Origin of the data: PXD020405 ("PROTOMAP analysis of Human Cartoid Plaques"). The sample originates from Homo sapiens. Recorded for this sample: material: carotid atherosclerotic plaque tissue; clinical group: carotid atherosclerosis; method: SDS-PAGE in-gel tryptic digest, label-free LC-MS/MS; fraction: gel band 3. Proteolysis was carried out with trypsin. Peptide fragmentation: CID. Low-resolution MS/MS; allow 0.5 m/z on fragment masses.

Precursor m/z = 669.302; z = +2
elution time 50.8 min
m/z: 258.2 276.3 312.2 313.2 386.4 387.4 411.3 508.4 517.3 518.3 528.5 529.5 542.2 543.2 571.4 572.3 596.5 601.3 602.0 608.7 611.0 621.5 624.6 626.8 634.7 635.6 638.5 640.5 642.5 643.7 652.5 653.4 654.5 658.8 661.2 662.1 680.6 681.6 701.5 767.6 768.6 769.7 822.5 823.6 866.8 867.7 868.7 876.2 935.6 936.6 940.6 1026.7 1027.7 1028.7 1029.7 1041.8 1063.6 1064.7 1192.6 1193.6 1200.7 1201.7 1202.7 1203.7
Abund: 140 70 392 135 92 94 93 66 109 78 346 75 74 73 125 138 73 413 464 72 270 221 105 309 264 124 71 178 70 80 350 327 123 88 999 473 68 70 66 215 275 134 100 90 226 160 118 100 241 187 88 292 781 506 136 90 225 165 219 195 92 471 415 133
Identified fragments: 601.3 [y9++]; 312.2 [b2]; 1026.7 [y8]; 866.8 [y7]; 767.6 [y6]; 640.5 [b5-H2O]; 867.7 [y7 isotope]; 571.4 [b4]; 517.3 [y4]; 411.3 [b6++]; 1200.7 [y9]; 386.4 [y3-H2O]; 596.5 [b9++]; 276.3 [y2]; 680.6 [y5]
Candidate: HC[Propionamide]C[Carbamidomethyl]VSYLQEK, 0.90
Modifications: propionamide on C2 and carbamidomethylation on C3
Theoretical neutral mass: 1336.5904 Da
Matched intensity: 20%
Bonds covered: 8 of 9
Protein's organism: Homo sapiens
Precursor neutral mass: 1336.589 Da